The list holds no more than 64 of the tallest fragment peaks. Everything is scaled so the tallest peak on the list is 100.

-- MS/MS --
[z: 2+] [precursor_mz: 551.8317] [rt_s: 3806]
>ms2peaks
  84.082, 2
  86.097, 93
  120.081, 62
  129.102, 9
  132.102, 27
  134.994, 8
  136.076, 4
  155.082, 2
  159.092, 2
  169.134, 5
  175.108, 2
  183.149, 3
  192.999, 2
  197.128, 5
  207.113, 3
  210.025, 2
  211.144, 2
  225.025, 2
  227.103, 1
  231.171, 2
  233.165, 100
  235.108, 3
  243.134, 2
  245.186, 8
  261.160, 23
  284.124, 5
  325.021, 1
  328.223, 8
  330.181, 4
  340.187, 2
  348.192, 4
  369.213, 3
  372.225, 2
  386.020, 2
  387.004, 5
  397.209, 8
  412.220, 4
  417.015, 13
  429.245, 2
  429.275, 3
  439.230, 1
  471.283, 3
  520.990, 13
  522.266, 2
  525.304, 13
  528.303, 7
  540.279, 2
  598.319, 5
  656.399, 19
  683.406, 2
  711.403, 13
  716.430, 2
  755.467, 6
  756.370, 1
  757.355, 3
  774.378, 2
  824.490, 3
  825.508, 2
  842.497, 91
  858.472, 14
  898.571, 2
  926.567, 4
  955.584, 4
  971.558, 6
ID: FISVKGPELL - 99%
PTMs: none
Elemental formula: C53H87N11O14
Monoisotopic mass: 1101.6434 Da
Precursor error: +4.9 ppm
Backbone bonds with an ion: 8 of 9
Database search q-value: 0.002
Measured neutral mass: 1101.649 Da
Order not shown by the fragments: P7-E8
Fragment ions:
mz,ion
84.082,K-NH3 immonium
86.097,L/I immonium
120.081,F immonium
132.102,y1
155.082,internal-GP
227.103,internal-PE
233.165,a2
243.134,internal-EL
245.186,y2
261.160,b2
284.124,internal-GPE
330.181,b3-H2O
340.187,internal-PEL
348.192,b3
372.225,internal-SVKG
397.209,internal-GPEL
412.220,internal-KGPE
429.245,b4-H2O
471.283,y4
528.303,y5
656.399,y6
755.467,y7
824.490,y8-H2O
842.497,y8
858.472,b8
955.584,y9
971.558,b9

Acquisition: Sample from Tenebrio molitor. The peptides were not produced by a protease digestion step. Mass spectrometer: Q Exactive.